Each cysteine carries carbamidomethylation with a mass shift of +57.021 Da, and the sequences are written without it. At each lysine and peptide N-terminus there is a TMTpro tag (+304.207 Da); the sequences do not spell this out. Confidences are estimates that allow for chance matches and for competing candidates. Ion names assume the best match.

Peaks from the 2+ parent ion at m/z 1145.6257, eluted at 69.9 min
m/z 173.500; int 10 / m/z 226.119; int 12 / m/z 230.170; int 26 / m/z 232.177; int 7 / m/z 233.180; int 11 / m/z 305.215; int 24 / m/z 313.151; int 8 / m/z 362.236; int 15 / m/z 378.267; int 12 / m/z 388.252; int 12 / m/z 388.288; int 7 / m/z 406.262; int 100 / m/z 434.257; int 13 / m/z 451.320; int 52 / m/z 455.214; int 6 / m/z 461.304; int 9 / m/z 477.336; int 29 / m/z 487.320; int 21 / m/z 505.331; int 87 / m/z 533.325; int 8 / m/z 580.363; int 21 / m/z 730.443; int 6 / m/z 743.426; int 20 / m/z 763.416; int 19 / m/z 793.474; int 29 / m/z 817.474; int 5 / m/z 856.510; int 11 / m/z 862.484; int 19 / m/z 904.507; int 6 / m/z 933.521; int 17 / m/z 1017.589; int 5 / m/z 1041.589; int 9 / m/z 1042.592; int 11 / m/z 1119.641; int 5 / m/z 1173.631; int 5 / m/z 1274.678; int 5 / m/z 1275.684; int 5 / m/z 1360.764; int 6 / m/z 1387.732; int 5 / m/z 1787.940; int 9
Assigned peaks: internal-PQ (226.119), cleaved tag (305.215), internal-PQS (313.151), a1 (378.267), b1 (406.262), y1 (451.320), a2 (477.336), b2-H2O (487.320), b2 (505.331), y2 (580.363), b4 (730.443), y3 (743.426), b5 (817.474), y4 (856.510), b6 (904.507), b7 (1017.589), y6 (1041.589), y6 M+1 (1042.592)
Rank 1: TVPQSSLTMGQLYEK
Probability correct: 90%
Other possibilities: nothing close
Formula: C89[13C]14H170N20[15N]4O31S
Calculated monoisotopic mass: 2289.2536 Da
Mass error: -7.3 ppm
Explained intensity: 64%
Bond coverage: 11 of 14
Precursor neutral mass: 2289.237 Da

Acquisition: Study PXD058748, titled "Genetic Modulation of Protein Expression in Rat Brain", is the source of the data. organism=Rattus norvegicus. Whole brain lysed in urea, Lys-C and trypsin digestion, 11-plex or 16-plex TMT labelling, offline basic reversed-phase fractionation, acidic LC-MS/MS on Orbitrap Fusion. Conditions of this sample: material: whole brain. The peptides come from proteins digested with trypsin. Instrument: Orbitrap Fusion, HCD.